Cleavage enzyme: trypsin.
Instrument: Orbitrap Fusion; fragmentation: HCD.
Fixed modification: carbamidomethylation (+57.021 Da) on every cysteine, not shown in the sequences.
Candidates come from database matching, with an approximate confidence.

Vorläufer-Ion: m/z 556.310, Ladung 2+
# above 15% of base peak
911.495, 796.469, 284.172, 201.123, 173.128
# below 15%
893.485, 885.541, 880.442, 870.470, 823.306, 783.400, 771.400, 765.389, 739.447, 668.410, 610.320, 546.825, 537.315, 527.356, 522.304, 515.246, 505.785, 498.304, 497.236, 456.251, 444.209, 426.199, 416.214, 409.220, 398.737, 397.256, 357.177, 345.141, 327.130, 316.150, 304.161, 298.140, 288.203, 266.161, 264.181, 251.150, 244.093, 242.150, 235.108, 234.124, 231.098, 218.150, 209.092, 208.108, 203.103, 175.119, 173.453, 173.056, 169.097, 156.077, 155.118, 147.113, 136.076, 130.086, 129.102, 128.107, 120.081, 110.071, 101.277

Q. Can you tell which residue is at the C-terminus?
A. Lysine (K)

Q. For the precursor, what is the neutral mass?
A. (m/z − 1.00728) × 2 = 1110.605 Da.

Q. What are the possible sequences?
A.
1) TVDGAIGTIHK (confidence 0.99)

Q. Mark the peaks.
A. y(1) at 147.11 | y(2) at 284.17 | y(3) at 397.26 | y(4) at 498.30 | y(6) at 668.41 | y(7) at 739.45 | y(8) at 796.47 | y(8)++ at 398.74 | y(9) at 911.50 | y(9)++ at 456.25 | y(10)++ at 505.79 | b(2) at 201.12 | b(3) at 316.15 | b(5) at 444.21 | y(1)-H2O at 129.10 | y(1)-NH3 at 130.09 | y(2)-H2O at 266.16 | y(5)-H2O at 537.32 | y(9)-H2O at 893.49 | b(3)-H2O at 298.14 | b(5)-H2O at 426.20 | a(2) at 173.13 | a(5) at 416.21 | int. DG at 173.06 | int. GAI at 242.15 | int. DGA at 244.09 | int. IH at 251.15 | int. DGAI at 357.18 | int. GTIH at 409.22 | immonium H at 110.07

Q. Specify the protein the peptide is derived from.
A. Uncharacterized protein (SMUL_1854, A0AA86AMD1, Sulfurospirillum multivorans), residues 9 to 19.

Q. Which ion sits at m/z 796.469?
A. The m/z 796.469 peak is y(8), meaning the last 8 residues (GAIGTIHK), charge 1+.